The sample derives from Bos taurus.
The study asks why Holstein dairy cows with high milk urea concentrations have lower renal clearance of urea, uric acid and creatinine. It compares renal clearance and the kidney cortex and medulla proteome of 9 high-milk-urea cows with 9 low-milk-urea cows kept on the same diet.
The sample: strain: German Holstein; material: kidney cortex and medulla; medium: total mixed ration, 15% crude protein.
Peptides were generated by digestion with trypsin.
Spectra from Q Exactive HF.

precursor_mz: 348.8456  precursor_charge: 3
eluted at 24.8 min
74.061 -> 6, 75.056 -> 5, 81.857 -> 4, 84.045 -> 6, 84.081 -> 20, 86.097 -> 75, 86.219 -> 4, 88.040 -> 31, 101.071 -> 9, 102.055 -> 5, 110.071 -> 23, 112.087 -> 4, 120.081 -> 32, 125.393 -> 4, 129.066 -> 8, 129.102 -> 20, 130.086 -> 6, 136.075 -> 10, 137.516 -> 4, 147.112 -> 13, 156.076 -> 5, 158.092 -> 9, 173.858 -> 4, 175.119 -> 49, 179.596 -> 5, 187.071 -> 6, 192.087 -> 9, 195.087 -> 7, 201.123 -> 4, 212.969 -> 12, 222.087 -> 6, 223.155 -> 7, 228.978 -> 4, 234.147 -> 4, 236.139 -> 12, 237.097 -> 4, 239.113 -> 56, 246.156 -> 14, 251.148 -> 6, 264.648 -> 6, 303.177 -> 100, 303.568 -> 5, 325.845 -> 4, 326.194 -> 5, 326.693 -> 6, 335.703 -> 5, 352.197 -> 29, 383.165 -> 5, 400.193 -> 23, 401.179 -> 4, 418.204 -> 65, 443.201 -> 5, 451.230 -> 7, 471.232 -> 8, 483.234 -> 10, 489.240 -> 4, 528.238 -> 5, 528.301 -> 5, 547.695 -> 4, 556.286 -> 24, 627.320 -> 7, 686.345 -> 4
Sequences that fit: {"THIFGADGAR": "almost certain, 99%"}
Mass error: +0.1 ppm
Explained intensity: 70%
Cleavages seen: 7 of 9
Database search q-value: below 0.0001
Protein's organism: Bos taurus
Measured neutral mass: 1043.515 Da
Peak assignments:
a1 74.061
Imm-L/I 86.097
Imm-D 88.040
int(GA-CO) 101.071
Imm-H 110.071
Imm-R-NH3 112.087
Imm-F 120.081
int(GA) 129.066
y1-NH3 158.092
y1 175.119
int(AD) 187.071
int(HI-CO) 223.155
b2 239.113
y2 246.156
int(HI) 251.148
y3 303.177
b3 352.197
b8(2+) 400.193
y4-NH3 401.179
y4 418.204
y5-H2O 471.232
y5 489.240
b5 556.286
b6 627.320